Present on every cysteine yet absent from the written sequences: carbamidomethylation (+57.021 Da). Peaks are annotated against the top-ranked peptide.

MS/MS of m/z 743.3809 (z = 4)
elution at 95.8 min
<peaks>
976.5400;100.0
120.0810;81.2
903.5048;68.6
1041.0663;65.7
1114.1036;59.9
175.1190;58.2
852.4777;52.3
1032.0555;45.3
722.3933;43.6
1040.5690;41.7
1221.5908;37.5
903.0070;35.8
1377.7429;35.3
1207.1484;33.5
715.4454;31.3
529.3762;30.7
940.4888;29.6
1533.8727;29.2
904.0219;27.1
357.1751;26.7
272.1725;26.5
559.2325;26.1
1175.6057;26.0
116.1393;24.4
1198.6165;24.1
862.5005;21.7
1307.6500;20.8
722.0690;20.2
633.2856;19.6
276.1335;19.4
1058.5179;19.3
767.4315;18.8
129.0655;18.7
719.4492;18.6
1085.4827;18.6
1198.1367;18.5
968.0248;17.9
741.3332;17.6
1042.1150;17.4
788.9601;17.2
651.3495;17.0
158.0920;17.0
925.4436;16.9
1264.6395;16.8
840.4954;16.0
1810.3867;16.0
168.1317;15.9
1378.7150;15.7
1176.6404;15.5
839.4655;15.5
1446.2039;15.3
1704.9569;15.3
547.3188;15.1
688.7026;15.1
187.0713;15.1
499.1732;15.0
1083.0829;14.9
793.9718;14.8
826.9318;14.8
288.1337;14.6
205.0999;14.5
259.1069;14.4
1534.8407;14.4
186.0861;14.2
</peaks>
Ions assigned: 175.1190 [y1], 547.3188 [y5], 1058.5179 [y9], 1221.5908 [y10], 1377.7429 [y11], 1533.8727 [y12], 767.4315 [y12++], 852.4777 [y14++], 903.0070 [y15++], 976.5400 [y16++], 651.3495 [y16+++], 1040.5690 [y17++], 1114.1036 [y18++], 1307.6500 [y22++], 357.1751 [b4], 559.2325 [b6], 158.0920 [y1-NH3], 968.0248 [y16-NH3++], 1032.0555 [y17-NH3++], 1198.1367 [y20-NH3++], 129.0655 [int. GA], 186.0861 [int. GQ], 276.1335 [int. QF], 120.0810 [Imm-F], 903.5048 [y15++ 13C], 1041.0663 [y17++ 13C]
What it could be:
#1 [+28.0313]-AGAESDGQFQFTGIK[+28.0313]K[+28.0313]YFNSYTLTGR (high, 90%)
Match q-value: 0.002; Protein: ATP synthase F(0) complex subunit k, mitochondrial (Atp5mk, Q78IK2); Protein positions: 2-27

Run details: Sample source (organism): Mus musculus. Conditions of this sample: strain: C57BL/6; material: primary cortical neurons (embryonic, 7 days in vitro); medium: neurobasal medium with B27; extract: N-terminal peptide enrichment (TAILS); fraction: fraction 2. The digest was prepared with trypsin. Recorded with HCD fragmentation (instrument: LTQ Orbitrap).